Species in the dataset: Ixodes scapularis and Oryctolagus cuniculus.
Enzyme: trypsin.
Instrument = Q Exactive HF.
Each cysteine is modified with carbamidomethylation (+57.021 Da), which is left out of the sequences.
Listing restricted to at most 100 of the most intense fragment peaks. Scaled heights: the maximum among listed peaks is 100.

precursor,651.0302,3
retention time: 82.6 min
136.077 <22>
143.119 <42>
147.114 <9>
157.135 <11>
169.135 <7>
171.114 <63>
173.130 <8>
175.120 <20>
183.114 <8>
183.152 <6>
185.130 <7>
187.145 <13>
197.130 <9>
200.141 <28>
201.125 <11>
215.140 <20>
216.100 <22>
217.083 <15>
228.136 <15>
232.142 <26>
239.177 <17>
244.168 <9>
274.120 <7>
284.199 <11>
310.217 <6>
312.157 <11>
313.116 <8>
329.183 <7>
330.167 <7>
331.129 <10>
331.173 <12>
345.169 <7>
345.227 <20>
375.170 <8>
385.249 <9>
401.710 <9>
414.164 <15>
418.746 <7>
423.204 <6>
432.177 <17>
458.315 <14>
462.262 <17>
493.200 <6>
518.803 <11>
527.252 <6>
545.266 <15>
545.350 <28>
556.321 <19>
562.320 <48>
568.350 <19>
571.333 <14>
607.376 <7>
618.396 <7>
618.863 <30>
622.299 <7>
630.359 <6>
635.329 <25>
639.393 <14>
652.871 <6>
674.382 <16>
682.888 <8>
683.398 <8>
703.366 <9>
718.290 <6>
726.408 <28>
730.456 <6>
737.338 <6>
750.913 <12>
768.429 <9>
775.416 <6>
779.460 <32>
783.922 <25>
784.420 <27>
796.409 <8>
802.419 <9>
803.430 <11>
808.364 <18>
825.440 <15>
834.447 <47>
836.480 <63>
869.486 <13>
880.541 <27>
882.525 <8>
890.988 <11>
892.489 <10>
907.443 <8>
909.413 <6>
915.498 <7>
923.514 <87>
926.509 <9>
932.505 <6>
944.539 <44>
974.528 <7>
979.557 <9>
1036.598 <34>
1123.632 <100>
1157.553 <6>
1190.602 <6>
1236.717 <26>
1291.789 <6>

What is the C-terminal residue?
R, that is, arginine.

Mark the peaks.
y1 = 175.12; y2 = 232.14; y3 = 345.23; y4 = 458.32; y5 = 545.35; y7 = 779.46; y8 = 836.48; y8^2 = 418.75; y9 = 923.51; y9^2 = 462.26; y10 = 1036.60; y10^2 = 518.80; y11 = 1123.63; y11^2 = 562.32; y12 = 1236.72; y12^2 = 618.86; y13^2 = 682.89; y14^2 = 726.41; y15^2 = 783.92; y16^2 = 834.45; y17^2 = 890.99; y18^2 = 926.51; b2 = 171.11; b3 = 284.20; b4 = 385.25; y13-NH3^2 = 674.38; y15-NH3^2 = 775.42; y16-H2O^2 = 825.44; a2 = 143.12; internal AI-CO = 157.14; internal IS-CO = 173.13; internal IS-H2O = 183.11; internal AI = 185.13; internal IT-CO = 187.15; internal IT-H2O = 197.13; internal IS = 201.13; internal IT = 215.14; internal SQ = 216.10; internal TD = 217.08; internal ITD-H2O = 312.16; internal DSQ-H2O = 313.12; internal SQI = 329.18; internal ITD = 330.17; internal DSQ = 331.13; internal TDSQ = 432.18; y15^2 M+1 = 784.42

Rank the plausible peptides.
1. VAITDSQISLSGPHSIIGR, 0.99

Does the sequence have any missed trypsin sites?
Missed sites: 0.

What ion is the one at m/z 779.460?
m/z 779.460 corresponds to y7, i.e. the last 7 residues (PHSIIGR), charge 1+.